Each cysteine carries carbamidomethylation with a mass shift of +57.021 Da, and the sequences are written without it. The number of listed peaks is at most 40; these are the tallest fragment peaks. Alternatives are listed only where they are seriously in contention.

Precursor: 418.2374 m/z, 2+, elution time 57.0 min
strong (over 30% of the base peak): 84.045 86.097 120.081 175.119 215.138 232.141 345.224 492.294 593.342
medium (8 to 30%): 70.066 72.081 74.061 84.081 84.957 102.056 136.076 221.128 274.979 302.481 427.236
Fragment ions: y1 at 175.119, y2 at 232.141, y3 at 345.224, y4 at 492.294, y5 at 593.342, a1 at 102.056, a2 at 215.138, imm(T) at 74.061, imm(E-H2O) at 84.045, imm(L/I) at 86.097, imm(F) at 120.081
Interpretation: ELTFLGR
Assignment confidence: 0.90
Modified residues: none | Molecular formula: C38H62N10O11 | Calculated mass: 834.4600 Da | Observed mass: 834.460 Da

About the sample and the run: The sample is from Microbacterium sp. The study examines the proteome of Microbacterium sp. HG3 exposed to 10 µM uranyl nitrate compared with unexposed control cultures. Samples were taken 30 min, 4 h and 24 h after exposure, and spectra were searched against a protein database derived from the strain's complete genome. Sample details: strain: HG3. Proteins were subjected to digestion with trypsin. Run on Q Exactive HF.